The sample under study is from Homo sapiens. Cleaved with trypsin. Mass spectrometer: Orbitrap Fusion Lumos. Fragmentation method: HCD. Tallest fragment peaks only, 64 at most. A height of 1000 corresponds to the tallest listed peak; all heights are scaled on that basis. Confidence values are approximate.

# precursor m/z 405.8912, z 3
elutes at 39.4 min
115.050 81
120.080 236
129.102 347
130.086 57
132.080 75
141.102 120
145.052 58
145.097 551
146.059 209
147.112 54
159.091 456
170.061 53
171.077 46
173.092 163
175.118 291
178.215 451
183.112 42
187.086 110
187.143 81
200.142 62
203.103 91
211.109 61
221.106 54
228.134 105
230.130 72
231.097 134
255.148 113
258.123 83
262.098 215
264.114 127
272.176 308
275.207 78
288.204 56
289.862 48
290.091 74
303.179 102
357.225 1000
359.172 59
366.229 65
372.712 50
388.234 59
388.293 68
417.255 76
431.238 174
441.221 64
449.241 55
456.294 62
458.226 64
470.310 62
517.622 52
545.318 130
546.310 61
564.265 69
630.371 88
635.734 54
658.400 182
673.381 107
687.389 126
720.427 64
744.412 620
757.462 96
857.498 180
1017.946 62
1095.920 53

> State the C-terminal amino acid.
The residue is arginine (R).

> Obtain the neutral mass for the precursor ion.
It comes to 1214.652 Da, via (m/z − 1.00728) × 3.

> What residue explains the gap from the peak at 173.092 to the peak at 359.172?
That is a gap of 186.080, so it matches tryptophan (W) (residue mass 186.079).

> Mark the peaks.
175.12: y1
303.18: y2
431.24: y3
673.38: y4
744.41: y5
372.71: y5²⁺
857.50: y6
173.09: b2
359.17: b3
145.10: a2
159.09: imm(W)

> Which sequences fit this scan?
TAWIAK[GG]QQR
Conf.: 0.99

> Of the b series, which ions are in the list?
b2 and b3.

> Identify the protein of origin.
GTPase-activating protein and VPS9 domain-containing protein 1 (GAPVD1, Q14C86), residues 44 to 52.